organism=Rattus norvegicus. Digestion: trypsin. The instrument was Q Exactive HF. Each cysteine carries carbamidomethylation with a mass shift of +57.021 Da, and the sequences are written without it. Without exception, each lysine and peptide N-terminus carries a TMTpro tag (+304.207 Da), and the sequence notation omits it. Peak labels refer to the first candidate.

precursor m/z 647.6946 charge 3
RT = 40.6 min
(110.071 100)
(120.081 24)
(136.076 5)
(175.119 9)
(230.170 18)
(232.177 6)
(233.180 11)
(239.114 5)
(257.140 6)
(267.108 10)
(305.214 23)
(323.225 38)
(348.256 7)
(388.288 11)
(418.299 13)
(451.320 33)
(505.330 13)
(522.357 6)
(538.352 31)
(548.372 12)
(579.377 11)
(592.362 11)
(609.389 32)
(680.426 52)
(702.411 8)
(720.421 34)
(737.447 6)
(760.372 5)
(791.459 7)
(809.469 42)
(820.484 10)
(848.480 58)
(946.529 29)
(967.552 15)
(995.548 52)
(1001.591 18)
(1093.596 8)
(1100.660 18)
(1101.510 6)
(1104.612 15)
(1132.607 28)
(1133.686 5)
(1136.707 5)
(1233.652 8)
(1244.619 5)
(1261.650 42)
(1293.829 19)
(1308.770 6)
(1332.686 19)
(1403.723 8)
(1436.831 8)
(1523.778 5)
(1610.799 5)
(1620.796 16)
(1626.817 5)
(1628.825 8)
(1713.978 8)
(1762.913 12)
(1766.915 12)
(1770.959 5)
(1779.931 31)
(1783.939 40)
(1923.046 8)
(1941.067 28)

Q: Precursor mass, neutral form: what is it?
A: 1940.062 Da, where the mass equals 3 times (m/z − 1.00728).

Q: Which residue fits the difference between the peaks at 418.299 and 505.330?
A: A residue mass of 87.032, that of serine (S), matches the observed gap of 87.031.

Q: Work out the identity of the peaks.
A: 110.071 [Imm-H]; 120.081 [Imm-F]; 239.114 [internal HE-CO]; 267.108 [internal HE]; 305.214 [cleaved tag]; 418.299 [b1]; 451.320 [y1]; 505.330 [b2]; 538.352 [y2]; 592.362 [b3]; 609.389 [y3]; 680.426 [y4]; 702.411 [b4-H2O]; 720.421 [b4]; 791.459 [y5-H2O]; 809.469 [y5]; 820.484 [a5]; 848.480 [b5]; 946.529 [y6]; 967.552 [a6]; 995.548 [b6]; 1093.596 [y7]; 1104.612 [a7]; 1132.607 [b7]; 1233.652 [a8]; 1244.619 [b8-NH3]; 1261.650 [b8]; 1332.686 [b9]; 1403.723 [b10]; 1523.778 [y11]; 1941.067 [precursor]

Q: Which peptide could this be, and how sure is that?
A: LSSQQFHEAASK, 99%

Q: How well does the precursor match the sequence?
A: The calculated m/z is 647.6944, so the error is +0.4 ppm.